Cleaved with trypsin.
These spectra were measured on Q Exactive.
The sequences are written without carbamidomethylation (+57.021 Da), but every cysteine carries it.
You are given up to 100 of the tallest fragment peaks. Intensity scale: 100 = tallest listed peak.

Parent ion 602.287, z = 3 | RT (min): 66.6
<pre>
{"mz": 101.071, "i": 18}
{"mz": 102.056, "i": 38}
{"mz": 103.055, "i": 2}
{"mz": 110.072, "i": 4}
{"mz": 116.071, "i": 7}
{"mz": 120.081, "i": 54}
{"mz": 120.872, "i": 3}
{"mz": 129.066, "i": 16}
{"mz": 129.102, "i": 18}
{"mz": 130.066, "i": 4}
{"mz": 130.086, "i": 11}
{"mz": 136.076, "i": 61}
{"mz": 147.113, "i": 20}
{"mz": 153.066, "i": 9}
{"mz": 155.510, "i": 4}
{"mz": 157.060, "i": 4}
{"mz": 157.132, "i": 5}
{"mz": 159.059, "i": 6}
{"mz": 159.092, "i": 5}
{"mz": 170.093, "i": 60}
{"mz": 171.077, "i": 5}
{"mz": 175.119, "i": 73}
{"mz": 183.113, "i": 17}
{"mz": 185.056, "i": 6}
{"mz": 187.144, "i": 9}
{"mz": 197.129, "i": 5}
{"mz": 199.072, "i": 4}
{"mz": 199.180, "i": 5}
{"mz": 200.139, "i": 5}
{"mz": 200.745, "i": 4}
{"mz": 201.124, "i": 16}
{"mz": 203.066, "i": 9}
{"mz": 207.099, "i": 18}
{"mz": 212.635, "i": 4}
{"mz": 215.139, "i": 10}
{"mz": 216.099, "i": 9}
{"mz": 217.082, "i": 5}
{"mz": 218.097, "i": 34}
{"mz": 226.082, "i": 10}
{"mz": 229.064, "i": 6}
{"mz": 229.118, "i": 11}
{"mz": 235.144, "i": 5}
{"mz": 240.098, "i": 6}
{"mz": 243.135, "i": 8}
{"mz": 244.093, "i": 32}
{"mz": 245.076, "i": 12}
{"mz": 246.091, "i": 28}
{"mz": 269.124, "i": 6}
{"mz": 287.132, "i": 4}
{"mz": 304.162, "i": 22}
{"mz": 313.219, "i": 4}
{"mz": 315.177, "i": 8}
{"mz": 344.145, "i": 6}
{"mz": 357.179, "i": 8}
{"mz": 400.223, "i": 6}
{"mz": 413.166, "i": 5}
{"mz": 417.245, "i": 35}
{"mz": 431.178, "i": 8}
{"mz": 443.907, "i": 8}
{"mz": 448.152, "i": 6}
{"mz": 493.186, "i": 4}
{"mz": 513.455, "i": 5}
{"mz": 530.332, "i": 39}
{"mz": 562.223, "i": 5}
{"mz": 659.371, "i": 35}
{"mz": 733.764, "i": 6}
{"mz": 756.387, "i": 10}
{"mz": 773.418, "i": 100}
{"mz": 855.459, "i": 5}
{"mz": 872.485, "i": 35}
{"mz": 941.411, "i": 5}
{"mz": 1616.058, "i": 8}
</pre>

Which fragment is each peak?
101.071,imm. Q
102.056,imm. E
175.119,y1
185.056,SD-H2O internal
201.124,DL-CO internal
203.066,SD internal
215.139,EI-CO internal
216.099,NE-CO internal
217.082,DE-CO internal
218.097,a2
226.082,NE-H2O internal
229.064,b2-NH3
229.118,DL internal
243.135,EI internal
244.093,NE internal
245.076,DE internal
246.091,b2
287.132,y2-NH3
304.162,y2
344.145,DLD internal
357.179,EQV internal
400.223,y3-NH3
417.245,y3
431.178,SDLD internal
448.152,b4
530.332,y4
659.371,y5
756.387,y6-NH3
773.418,y6
855.459,y7-NH3
872.485,y7

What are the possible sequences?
{"NMSDLDEQVNEILER": "firm, 99%"}